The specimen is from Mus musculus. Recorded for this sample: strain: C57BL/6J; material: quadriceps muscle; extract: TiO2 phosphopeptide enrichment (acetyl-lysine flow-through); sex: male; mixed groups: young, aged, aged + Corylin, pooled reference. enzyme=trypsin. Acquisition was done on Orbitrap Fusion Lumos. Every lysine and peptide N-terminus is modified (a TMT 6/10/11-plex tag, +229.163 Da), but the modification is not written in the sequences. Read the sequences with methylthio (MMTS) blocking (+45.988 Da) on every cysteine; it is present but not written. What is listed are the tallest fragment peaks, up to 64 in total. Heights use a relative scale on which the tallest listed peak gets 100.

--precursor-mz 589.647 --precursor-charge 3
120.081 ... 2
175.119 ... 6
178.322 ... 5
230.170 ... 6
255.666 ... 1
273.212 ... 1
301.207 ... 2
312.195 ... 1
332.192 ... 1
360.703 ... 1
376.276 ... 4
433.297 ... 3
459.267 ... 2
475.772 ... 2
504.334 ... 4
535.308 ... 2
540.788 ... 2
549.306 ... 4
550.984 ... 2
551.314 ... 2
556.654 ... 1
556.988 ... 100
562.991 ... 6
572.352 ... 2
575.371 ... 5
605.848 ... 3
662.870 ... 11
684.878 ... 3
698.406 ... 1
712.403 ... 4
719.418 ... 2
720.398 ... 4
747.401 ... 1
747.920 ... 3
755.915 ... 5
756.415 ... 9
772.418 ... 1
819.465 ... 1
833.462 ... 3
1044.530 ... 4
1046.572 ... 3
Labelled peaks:
* 175.119 = y1
* 459.267 = y4
* 572.352 = y5
* 719.418 = y6
* 833.462 = y7
* 1046.572 = y10
* 301.207 = b1
* 684.878 = y13-H3PO4^2
* 312.195 = b4-H3PO4^2
* 475.772 = b8-H3PO4^2
* 549.306 = b9-H3PO4^2
* 605.848 = b10-H3PO4^2
* 662.870 = b11-H3PO4^2
* 712.403 = b12-H3PO4^2
* 747.920 = b13-H3PO4^2
* 273.212 = a1
* 556.988 = precursor-H3PO4^3
* 120.081 = imm. F
* 230.170 = intact tag
Proposed peptide: APS[Phospho]RGGVNFLNVAR
Probability: 0.99
PTMs: phosphorylation on S3
Elemental formula: C71[13C]4H125N23[15N]O23P
Matched intensity: 72%
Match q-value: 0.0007
Source protein: Calcium-binding and coiled-coil domain-containing protein 1 (Calcoco1, Q8CGU1)
Location: 9-22
Order not fixed by the main ion series: P2-R4, G5-V7, N11-A13